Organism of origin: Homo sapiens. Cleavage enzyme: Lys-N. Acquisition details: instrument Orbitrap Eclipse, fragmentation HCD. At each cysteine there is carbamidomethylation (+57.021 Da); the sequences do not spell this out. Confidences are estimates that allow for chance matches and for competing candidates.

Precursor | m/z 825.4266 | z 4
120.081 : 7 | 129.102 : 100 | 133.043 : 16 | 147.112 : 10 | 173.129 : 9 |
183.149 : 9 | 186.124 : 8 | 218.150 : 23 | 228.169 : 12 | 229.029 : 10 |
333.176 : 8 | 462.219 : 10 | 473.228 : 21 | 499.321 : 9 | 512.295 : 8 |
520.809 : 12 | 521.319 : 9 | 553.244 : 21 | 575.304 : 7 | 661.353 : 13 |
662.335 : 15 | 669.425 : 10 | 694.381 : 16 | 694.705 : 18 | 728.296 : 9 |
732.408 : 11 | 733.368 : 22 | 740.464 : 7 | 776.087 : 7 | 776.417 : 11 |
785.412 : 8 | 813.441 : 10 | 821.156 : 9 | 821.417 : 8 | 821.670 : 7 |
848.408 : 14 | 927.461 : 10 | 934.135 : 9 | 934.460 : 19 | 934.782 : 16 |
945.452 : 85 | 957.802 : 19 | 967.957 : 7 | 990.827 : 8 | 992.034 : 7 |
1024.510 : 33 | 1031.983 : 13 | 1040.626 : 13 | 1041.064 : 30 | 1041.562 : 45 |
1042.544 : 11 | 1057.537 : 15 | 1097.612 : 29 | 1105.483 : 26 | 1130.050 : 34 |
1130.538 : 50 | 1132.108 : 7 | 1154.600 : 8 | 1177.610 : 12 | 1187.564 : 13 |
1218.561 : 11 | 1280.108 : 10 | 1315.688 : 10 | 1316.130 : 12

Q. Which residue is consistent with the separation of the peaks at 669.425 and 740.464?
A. The gap equals 71.039 and corresponds to alanine (A), which has a residue mass of 71.037.

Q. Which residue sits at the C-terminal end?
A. Lysine, i.e. K.

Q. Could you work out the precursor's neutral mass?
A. 3297.677 Da, from (m/z − 1.00728) × 4.

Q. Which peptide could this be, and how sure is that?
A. KVTVAGLAGKDPVQCSRDVVICPDASLEDAK
Estimated confidence: 0.99

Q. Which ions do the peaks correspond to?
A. [(129.10, "y1-H2O"), (945.45, "y9"), (1041.56, "b20++ M+1"), (1130.05, "y20++"), (1024.51, "y29+++"), (1041.06, "b20++"), (1097.61, "b21++"), (1105.48, "y10"), (218.15, "y2"), (733.37, "y7"), (553.24, "y10++"), (473.23, "y9++"), (957.80, "y27+++"), (694.38, "b20+++"), (133.04, "imm(C(cam))"), (1057.54, "y30+++"), (662.34, "y6"), (848.41, "y8"), (661.35, "b19+++"), (1187.56, "y21++"), (1040.63, "b11"), (1031.98, "y18++"), (520.81, "b11++"), (1177.61, "b22++"), (228.17, "b2"), (1218.56, "y11"), (669.43, "b7"), (1280.11, "y23++"), (147.11, "y1"), (462.22, "y4"), (934.14, "y26+++"), (499.32, "b5"), (821.16, "prec-NH3++++"), (785.41, "b22+++"), (186.12, "int. GK"), (990.83, "y28+++"), (333.18, "y3"), (512.30, "b11-NH3++"), (740.46, "b8"), (575.30, "y5"), (967.96, "y17++")]

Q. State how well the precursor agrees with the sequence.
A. Calculated m/z: 825.4247; error: +2.3 ppm.

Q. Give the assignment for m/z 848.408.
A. mz=848.408; ion=y8; description=the last 8 residues (DASLEDAK), charge 1+

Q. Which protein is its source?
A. Parkinson disease protein 7 (PARK7, Q99497), residues 32 to 62.